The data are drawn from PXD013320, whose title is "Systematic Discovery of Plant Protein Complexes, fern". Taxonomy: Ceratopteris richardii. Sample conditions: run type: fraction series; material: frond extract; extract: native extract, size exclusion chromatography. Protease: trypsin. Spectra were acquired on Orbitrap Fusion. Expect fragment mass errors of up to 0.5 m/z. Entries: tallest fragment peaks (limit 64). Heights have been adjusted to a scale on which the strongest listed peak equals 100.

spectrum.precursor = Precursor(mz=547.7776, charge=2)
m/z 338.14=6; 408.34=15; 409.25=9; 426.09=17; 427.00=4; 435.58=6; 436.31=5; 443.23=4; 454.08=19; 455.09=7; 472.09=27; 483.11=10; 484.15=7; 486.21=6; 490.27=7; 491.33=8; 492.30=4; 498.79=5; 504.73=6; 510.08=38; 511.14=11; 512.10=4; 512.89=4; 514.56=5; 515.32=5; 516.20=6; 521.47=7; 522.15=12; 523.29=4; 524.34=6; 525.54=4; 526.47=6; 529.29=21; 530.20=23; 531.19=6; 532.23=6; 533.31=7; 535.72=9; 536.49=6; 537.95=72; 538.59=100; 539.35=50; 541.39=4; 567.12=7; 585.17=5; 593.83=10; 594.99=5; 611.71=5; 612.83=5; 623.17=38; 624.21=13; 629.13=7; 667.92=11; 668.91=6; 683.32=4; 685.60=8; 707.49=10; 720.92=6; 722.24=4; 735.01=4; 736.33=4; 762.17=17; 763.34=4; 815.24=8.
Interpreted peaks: y2 338.14; b4-H2O 454.08; b4 472.09; y8++ 483.11; y4 510.08; y4 13C 511.14; prec-H2O++ 538.59; b5-H2O 567.12; b5 585.17; y5 623.17; y5 13C 624.21; y6 736.33
Possible peptides:
* EDNIITAYR [0.99]
Mods: none; Theoretical neutral mass: 1093.5404 Da; Precursor mass error: +0.2 ppm; Backbone bonds with an ion: 5 of 8; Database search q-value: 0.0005; Source protein: Pyruvate dehydrogenase E1 component subunit alpha (KP509_03G022900, A0A8T2UXU2); Location: 118-126; Organism: Ceratopteris richardii; Neutral mass: 1093.541 Da; Stretches of unproven order: D2-N3, T6-A7, Y8-R9